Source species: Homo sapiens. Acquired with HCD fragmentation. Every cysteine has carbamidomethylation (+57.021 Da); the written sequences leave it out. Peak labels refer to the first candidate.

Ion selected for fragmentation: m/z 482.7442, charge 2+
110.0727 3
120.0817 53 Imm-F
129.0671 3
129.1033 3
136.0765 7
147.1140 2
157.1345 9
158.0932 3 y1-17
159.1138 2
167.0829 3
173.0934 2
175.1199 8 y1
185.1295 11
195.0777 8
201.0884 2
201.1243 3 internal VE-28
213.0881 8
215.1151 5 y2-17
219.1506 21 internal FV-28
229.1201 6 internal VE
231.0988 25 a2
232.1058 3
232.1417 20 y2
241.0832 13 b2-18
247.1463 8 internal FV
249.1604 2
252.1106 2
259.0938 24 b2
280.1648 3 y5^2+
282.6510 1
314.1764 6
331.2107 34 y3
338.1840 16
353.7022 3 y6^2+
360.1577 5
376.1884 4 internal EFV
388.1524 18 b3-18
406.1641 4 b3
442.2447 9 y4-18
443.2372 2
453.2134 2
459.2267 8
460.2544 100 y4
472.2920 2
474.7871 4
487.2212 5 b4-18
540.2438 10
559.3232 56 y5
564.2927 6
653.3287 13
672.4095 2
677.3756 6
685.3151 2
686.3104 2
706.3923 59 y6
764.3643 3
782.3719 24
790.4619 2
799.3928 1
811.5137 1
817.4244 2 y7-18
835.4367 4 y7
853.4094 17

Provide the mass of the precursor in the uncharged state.
Evaluating 2 × (m/z − 1.00728) gives 963.474 Da.

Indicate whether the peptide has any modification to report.
No, there is none to report.

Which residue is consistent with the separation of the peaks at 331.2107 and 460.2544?
Observed difference: 129.0437. Matching residue: glutamate (E). Residue mass: 129.0426.

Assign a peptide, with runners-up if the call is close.
EEFVEVGR
Match probability: 0.99
Alternative assignments: -

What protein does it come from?
cAMP-dependent protein kinase type I-alpha regulatory subunit (PRKAR1A, P10644), residues 310 to 317.

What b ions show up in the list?
b2 and b3.

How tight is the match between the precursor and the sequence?
The computed m/z is 482.7404; the error is therefore +8.0 ppm.